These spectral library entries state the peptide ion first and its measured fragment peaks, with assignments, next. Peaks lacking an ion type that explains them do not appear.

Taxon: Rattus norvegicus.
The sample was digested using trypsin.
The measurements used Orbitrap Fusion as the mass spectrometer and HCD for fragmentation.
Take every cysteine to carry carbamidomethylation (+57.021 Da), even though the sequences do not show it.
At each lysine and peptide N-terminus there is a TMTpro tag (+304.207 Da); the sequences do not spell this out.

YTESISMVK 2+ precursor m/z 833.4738
136.076:11.7 = imm. Y
305.214:49.5 = intact tag
440.283:23.4 = a1
451.320:100.0 = y1
468.277:29.2 = b1
550.389:25.0 = y2
569.325:12.0 = b2
681.428:9.2 = y3
698.368:23.2 = b3
767.389:14.6 = b4-H2O
768.461:23.8 = y4
785.400:25.7 = b4
870.487:6.7 = a5
880.473:13.0 = b5-H2O
898.485:11.3 = b5
967.506:11.1 = b6-H2O
985.516:20.9 = b6
1098.544:12.0 = b7-H2O
1215.623:8.2 = b8
Est. probability: 0.99

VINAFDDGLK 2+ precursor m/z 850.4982
120.081:4.7 = imm. F
228.134:1.7 = int. IN
288.082:1.9 = int. DDG
299.171:2.0 = int. INA
305.214:44.1 = intact tag
376.288:48.5 = a1
404.283:100.0 = b1
451.320:57.5 = y1
489.371:4.2 = a2
517.367:32.7 = b2
564.405:6.9 = y2
603.415:5.8 = a3
621.425:57.9 = y3
631.410:32.7 = b3
674.452:6.1 = a4
702.447:22.8 = b4
718.440:3.4 = y4-H2O
736.452:24.4 = y4
964.542:9.6 = b6
998.548:9.4 = y6
1069.588:5.8 = y7
1079.570:17.4 = b7
1136.590:5.9 = b8
1166.599:1.7 = y8-NH3
1183.625:6.5 = y8
1249.671:2.4 = b9
1296.712:4.7 = y9
Est. probability: 0.99

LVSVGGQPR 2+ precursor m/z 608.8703
158.092:33.4 = y1-NH3
175.119:100.0 = y1
255.145:88.7 = y2-NH3
272.172:41.1 = y2
305.214:53.4 = intact tag
390.303:38.4 = a1
418.298:73.0 = b1
457.252:10.9 = y4
514.273:11.9 = y5
517.367:30.3 = b2
586.388:12.9 = b3-H2O
604.399:30.7 = b3
613.341:12.8 = y6
685.456:10.3 = b4-H2O
700.375:28.8 = y7
703.468:8.3 = b4
760.488:7.2 = b5
799.441:33.7 = y8
817.510:8.4 = b6
Est. probability: 0.99

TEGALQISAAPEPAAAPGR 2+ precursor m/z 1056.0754
141.102:3.5 = int. AP-CO
155.082:3.3 = int. PG
158.093:3.9 = y1-NH3
169.097:6.0 = int. AP
175.119:11.0 = y1
227.103:6.9 = int. PE
240.134:13.0 = int. AAP
242.150:3.2 = int. LQ
305.215:7.4 = intact tag
311.171:12.6 = int. PAAA
312.167:22.2 = y3-NH3
329.193:26.3 = y3
378.267:5.7 = a1
383.204:4.8 = y4-NH3
395.193:5.0 = int. APEP
400.230:12.3 = y4
406.262:23.8 = b1
466.230:3.8 = int. PEPAA
471.268:8.0 = y5
507.310:5.5 = a2
535.305:19.8 = b2
537.267:9.1 = int. PEPAAA
592.327:20.7 = b3
622.330:4.9 = y7-NH3
635.369:19.4 = a4
639.358:100.0 = y7
663.364:47.4 = b4
748.453:7.7 = a5
776.448:28.4 = b5
865.453:34.4 = y9
876.512:5.2 = a6
904.507:40.5 = b6
936.490:16.5 = y10
1007.527:10.9 = y11
1017.591:12.8 = b7
1086.612:5.1 = b8-H2O
1094.559:31.1 = y12
1104.623:7.8 = b8
1157.650:6.5 = b9-H2O
1175.660:5.5 = b9
1207.643:15.5 = y13
1246.699:7.9 = b10
1317.690:3.4 = y14-H2O
1318.678:6.6 = y14-NH3
1335.700:9.5 = y14
1448.784:9.5 = y15
1519.822:3.8 = y16
1576.845:17.6 = y17
1705.887:5.9 = y18
Est. probability: 0.99